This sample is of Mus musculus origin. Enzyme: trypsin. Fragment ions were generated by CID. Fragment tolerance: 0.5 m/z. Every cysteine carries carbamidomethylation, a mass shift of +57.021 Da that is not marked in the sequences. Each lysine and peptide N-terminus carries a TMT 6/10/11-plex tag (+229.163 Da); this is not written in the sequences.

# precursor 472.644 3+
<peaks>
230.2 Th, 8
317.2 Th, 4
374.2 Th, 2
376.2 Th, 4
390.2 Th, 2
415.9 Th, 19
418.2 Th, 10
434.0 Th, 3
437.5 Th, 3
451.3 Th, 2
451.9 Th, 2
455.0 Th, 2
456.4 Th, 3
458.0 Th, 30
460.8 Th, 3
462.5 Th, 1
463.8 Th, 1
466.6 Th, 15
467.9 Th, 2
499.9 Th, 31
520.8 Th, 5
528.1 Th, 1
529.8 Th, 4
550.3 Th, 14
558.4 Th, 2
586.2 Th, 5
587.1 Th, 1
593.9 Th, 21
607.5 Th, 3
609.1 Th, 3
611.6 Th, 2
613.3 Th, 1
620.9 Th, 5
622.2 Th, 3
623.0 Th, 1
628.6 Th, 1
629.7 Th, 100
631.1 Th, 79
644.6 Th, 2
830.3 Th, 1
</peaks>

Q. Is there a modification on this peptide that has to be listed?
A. No.

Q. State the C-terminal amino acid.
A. The residue is lysine (K).

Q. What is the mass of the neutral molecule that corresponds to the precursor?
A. 1414.910 Da [(m/z − 1.00728) × 3].

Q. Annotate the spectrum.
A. y1 376.2, y3^2 415.9, y5^2 499.9, y6^2 550.3, b1 317.2, b2 418.2, b4 586.2, b6^2 520.8, a2 390.2, precursor-H2O^3 466.6, b4 iso1 587.1

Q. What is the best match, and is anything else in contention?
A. STPAPKK
Probability: 99%

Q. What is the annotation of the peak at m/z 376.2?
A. m/z 376.2 represents y1, namely the last residue (K), charge 1+.